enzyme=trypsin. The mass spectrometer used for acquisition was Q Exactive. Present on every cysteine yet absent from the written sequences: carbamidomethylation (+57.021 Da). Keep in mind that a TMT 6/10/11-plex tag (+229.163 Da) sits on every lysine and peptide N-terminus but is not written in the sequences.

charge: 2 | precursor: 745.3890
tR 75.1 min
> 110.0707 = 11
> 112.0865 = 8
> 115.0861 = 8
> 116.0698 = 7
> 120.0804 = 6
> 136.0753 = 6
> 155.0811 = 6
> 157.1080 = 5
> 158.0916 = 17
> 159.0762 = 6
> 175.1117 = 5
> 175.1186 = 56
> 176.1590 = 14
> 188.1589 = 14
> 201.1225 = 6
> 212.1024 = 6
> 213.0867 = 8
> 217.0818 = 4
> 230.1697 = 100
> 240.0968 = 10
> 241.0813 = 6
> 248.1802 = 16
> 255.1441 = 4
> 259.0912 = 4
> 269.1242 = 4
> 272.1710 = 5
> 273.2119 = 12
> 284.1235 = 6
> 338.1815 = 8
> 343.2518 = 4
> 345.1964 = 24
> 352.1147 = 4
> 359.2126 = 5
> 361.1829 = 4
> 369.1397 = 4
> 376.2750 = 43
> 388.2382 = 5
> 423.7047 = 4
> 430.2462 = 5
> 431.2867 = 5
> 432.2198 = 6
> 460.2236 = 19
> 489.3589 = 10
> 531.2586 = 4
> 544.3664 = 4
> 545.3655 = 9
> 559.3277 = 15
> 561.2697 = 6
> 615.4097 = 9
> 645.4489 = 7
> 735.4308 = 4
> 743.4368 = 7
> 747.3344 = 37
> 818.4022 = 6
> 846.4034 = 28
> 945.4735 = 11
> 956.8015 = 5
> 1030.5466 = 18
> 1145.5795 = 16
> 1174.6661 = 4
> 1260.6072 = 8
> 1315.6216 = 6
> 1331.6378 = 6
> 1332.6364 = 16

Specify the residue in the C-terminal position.
Residue: arginine (R).

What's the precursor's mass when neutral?
1488.763 Da, calculated as (m/z − 1.00728) × 2.

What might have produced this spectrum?
N[Deamidated]DASEVVLAGER
P(correct): 99%

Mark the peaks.
230.1697 = whole tag | 175.1186 = y1 | 747.3344 = b5 | 846.4034 = b6 | 345.1964 = b1 | 460.2236 = b2 | 1030.5466 = y10 | 158.0916 = y1-NH3 | 1145.5795 = y11 | 945.4735 = b7 | 112.0865 = imm R-NH3 | 743.4368 = y7 | 432.2198 = y4 | 157.1080 = y1-H2O | 361.1829 = y3 | 531.2586 = b3

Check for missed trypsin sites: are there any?
No missed sites.

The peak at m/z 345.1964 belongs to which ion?
m/z 345.1964 corresponds to b1, i.e. the first residue (N), charge 1+.

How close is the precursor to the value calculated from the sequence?
Error in ppm: +0.8 (calculated m/z 745.3884).

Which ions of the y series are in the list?
y1, y3, y4, y7, y10 and y11.